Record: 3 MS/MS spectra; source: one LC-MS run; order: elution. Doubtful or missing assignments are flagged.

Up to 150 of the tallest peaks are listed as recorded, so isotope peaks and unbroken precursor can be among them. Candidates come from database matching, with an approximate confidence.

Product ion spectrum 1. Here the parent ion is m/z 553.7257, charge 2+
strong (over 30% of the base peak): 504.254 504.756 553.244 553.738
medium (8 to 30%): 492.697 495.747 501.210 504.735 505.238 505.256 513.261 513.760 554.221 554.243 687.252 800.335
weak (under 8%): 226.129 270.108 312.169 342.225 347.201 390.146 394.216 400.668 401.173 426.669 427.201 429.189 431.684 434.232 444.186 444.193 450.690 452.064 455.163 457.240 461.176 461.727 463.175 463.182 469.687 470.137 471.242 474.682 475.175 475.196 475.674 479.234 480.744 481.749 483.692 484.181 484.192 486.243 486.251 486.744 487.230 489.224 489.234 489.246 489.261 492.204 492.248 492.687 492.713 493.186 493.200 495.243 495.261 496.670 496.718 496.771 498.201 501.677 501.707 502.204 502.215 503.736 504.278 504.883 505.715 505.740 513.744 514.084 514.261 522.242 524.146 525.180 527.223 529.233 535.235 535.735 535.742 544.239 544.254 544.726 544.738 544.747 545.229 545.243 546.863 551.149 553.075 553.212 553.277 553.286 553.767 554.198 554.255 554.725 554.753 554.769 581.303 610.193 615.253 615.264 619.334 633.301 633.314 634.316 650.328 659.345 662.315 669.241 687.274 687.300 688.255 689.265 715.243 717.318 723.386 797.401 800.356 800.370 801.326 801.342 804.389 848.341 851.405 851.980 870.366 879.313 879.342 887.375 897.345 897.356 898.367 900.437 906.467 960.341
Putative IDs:
1. RAPS[+79.9663]PGAY[+79.9663]K	high
Backbone bonds with an ion: 5 of 8; Protein: Atrophin-1 (ATN1, P54259)
Fragment matches:
390.146 → y2
394.216 → b4-H3PO4
431.684 → b8-H3PO4 2+
461.176 → y3
475.175 → b4-NH3
492.204 → b4
504.735 → p-H3PO4 2+
505.238 → p-H3PO4 2+ isotope
505.740 → p-H3PO4 2+ 2nd isotope
544.726 → p-H2O 2+
545.229 → p-H2O 2+ isotope
615.253 → y5
619.334 → b7-H3PO4
717.318 → b7
879.313 → y7
960.341 → b8

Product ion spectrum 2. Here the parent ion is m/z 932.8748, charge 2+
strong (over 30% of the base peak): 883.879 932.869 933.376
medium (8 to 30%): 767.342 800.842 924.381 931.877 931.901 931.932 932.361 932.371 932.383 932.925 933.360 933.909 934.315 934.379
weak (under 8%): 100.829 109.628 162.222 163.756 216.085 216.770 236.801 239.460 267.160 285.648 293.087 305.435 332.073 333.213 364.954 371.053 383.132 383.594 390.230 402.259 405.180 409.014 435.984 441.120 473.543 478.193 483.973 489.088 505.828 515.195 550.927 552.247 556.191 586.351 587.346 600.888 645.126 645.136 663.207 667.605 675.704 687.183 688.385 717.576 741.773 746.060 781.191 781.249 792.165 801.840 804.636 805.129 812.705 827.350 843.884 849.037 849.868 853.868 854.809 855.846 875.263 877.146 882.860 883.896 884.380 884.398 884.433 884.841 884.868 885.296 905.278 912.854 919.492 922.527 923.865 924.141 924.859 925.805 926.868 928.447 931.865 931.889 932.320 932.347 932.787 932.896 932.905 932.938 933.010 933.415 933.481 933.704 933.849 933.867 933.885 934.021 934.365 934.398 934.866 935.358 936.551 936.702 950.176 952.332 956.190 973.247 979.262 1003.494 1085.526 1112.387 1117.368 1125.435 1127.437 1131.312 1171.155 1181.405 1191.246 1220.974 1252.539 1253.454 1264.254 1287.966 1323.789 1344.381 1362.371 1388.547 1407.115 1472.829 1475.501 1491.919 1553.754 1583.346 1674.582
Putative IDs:
1. S[+79.9663]PGRGDC[+57.0215]STNS[+79.9663]PVGVSK	high
Backbone bonds with an ion: 5 of 16; Protein: Histone-lysine N-methyltransferase, H3 lysine-36 specific (NSD1, Q96L73)
Fragment matches:
333.213 → y3
390.230 → y4
552.247 → b6-H3PO4
586.351 → y6
800.842 → y15 2+
883.879 → p-H3PO4 2+
884.380 → p-H3PO4 2+ isotope
923.865 → p-H2O 2+
932.869 → p 2+
1112.387 → b10
1181.405 → b11-H3PO4
1475.501 → b13

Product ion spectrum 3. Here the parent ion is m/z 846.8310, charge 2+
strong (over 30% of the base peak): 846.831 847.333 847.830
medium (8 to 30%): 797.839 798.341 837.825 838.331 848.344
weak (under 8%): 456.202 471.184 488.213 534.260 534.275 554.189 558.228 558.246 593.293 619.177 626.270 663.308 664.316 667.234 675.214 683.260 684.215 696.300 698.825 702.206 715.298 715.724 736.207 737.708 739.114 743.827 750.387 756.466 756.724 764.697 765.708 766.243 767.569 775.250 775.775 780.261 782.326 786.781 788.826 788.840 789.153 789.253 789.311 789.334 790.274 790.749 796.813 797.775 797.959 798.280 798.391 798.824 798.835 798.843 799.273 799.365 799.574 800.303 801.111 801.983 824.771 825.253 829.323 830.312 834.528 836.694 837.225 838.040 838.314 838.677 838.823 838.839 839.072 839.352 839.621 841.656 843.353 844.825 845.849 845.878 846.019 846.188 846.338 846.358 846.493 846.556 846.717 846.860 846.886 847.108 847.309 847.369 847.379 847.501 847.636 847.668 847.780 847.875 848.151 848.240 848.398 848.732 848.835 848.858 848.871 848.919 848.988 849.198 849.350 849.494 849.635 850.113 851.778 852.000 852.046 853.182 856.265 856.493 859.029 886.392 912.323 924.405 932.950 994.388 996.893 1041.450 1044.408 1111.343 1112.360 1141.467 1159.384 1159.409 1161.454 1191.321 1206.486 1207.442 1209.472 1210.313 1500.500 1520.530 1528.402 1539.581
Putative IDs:
1. ERSDS[+79.9663]GGSSSEPFDR	low
2. ERSDSGGSSS[+79.9663]EPFDR	very low
3. ERSDSGGS[+79.9663]SSEPFDR	very low
Fragment matches, assuming the first:
471.184 → b4-NH3
488.213 → b4
534.260 → y4
663.308 → y5
664.316 → y5 isotope
797.839 → p-H3PO4 2+
798.341 → p-H3PO4 2+ isotope
837.825 → p-H2O 2+
838.314 → p-NH3 2+
838.331 → p-H2O 2+ isotope
838.839 → p-H2O 2+ 2nd isotope
846.831 → p 2+
924.405 → y8
1159.384 → b11
1500.500 → b14-H2O

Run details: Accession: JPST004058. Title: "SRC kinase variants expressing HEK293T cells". The analysed material came from Homo sapiens. The sample: strain: HEK293T; material: cell lysate; extract: TiO2 phosphopeptide enrichment. Enzyme used for proteolysis: trypsin.